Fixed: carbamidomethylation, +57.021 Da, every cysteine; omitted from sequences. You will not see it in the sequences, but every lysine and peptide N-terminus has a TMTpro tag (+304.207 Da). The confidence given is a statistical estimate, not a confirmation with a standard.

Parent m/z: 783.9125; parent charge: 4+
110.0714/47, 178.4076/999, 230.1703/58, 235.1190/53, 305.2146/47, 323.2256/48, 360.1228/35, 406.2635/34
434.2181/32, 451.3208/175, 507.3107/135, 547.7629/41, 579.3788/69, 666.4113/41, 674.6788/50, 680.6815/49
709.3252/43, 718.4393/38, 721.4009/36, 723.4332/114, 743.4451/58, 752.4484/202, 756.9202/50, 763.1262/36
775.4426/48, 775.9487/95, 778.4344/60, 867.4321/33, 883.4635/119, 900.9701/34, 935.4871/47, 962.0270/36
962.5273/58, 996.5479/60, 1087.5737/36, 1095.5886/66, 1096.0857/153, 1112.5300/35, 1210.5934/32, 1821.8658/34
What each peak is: 110.0714 [Imm-H]; 305.2146 [intact tag]; 360.1228 [internal PM[Oxidation]D]; 406.2635 [b1]; 451.3208 [y1]; 507.3107 [b2]; 579.3788 [y2]; 666.4113 [y3]; 723.4332 [y4]; 883.4635 [y5]; 962.0270 [y14(2+)]; 962.5273 [y14(2+)+i]; 996.5479 [y6]; 1210.5934 [b9]
Possible sequences:
1. TTPM[Oxidation]DSTGVPHILEHTVLCGSQK (confidence 90%)
Chemical formula: C122[13C]14H224N32[15N]4O43S2
Calculated mass: 3131.6241 Da
Precursor mass error: -1.0 ppm
Share of listed intensity explained: 29%
Backbone bonds with an ion: 9 of 22
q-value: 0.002
From protein: Presequence protease, mitochondrial (PITRM1, Q5JRX3)
Location: 94-116
Neutral mass: 3131.621 Da
Stretches of unproven order: P3-V9, P10-V17

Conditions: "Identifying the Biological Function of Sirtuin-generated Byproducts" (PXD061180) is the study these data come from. The sample is from Homo sapiens. Recorded for this sample: strain: HCT116; material: cell lysate; extract: soluble fraction after 48-58 °C heat gradient; multiplexed treatments: water control, O-acetyl-ADP-ribose, ADP-ribose, nicotinamide, NAD, AMP (1 mM each). The protease used was trypsin. The peptide ions were fragmented by HCD; the mass spectrometer was Orbitrap Fusion Lumos.